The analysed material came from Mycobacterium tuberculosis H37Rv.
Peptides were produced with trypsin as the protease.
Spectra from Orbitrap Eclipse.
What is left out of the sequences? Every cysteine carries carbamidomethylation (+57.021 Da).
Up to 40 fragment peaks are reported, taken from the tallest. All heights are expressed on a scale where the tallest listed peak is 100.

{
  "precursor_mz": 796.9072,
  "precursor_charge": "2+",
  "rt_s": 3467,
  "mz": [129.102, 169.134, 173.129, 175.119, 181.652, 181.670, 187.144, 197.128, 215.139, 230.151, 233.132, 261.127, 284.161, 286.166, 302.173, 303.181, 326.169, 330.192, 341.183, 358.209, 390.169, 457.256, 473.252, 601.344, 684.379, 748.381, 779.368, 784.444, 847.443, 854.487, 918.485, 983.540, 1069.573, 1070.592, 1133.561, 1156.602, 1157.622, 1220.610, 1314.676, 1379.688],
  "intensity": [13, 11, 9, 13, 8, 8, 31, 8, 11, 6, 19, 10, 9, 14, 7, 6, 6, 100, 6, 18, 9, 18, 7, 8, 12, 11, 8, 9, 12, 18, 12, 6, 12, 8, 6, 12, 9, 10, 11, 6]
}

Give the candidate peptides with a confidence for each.
TLSASSQAVM[+15.9949]ANLQR
Assignment confidence: confident

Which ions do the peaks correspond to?
175.119: y1 | 187.144: a2 | 197.128: b2-H2O | 215.139: b2 | 284.161: b3-H2O | 302.173: b3 | 303.181: y2 | 601.344: y5 | 684.379: y6-CH4SO | 748.381: y6 | 847.443: y7 | 854.487: y8-CH4SO | 918.485: y8 | 1069.573: y10-CH4SO | 1133.561: y10 | 1156.602: y11-CH4SO | 1220.610: y11 | 1314.676: y13-CH4SO

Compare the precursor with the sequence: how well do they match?
The calculated m/z comes out at 796.9067, for an error of +0.7 ppm.

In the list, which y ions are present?
y1, y2, y5, y6, y7, y8, y10 and y11.